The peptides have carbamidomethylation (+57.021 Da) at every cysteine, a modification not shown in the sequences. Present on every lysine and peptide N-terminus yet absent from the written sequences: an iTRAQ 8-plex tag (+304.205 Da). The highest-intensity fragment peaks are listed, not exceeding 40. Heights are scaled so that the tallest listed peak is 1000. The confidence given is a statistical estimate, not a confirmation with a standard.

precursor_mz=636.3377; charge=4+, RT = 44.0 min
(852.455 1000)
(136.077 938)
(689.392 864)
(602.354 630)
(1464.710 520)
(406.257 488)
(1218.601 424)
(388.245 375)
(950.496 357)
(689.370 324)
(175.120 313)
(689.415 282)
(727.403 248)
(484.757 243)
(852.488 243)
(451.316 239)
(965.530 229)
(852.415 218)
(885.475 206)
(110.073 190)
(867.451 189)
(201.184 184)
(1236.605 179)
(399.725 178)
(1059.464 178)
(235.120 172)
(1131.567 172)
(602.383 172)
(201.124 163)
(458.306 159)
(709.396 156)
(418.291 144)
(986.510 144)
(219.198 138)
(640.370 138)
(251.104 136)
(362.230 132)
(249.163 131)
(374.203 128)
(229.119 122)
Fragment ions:
m/z 175.120: y1 +R
m/z 458.306: y4 +GIL
m/z 602.354: y6 +GS
m/z 689.392: y7 +S
m/z 852.455: y8 +Y
m/z 965.530: y9 +L
m/z 406.257: b1 +T
m/z 640.370: b3 +PH
m/z 727.403: b4 +S
m/z 399.725: b5++ +A
m/z 885.475: b6 +S
m/z 986.510: b7 +T
m/z 1236.605: b9 +YS
m/z 1464.710: b11 +LD
m/z 709.396: b4-H2O
m/z 867.451: b6-H2O
m/z 484.757: b7-H2O++
m/z 1131.567: b8-H2O
m/z 1218.601: b9-H2O
m/z 201.124: int. SL
m/z 229.119: int. LD
m/z 235.120: int. PH
m/z 251.104: int. YS
m/z 110.073: imm H
m/z 136.077: imm Y
Leading candidate: TPHSASTYSLDILYSGSGILR
Certainty: 99%
Next best: none in contention
Modified residues: only the fixed ones | Molecular formula: C106[13C]7H180N29[15N]O36 | Theoretical neutral mass: 2541.3382 Da | Cleavages seen: 14 of 20 | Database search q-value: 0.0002 | Protein: Microsomal triglyceride transfer protein large subunit (MTTP, A0ABI7ZNJ9) | Protein's organism: Felis catus | Order not fixed by the main ion series: P2-H3, Y8-S9, L10-D11, G16-S17, G18-L20

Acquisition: Sample species: Felis catus. Conditions of this sample: time: 7 days post-infection. Protein cleavage by trypsin. The instrument in this experiment was TripleTOF 5600.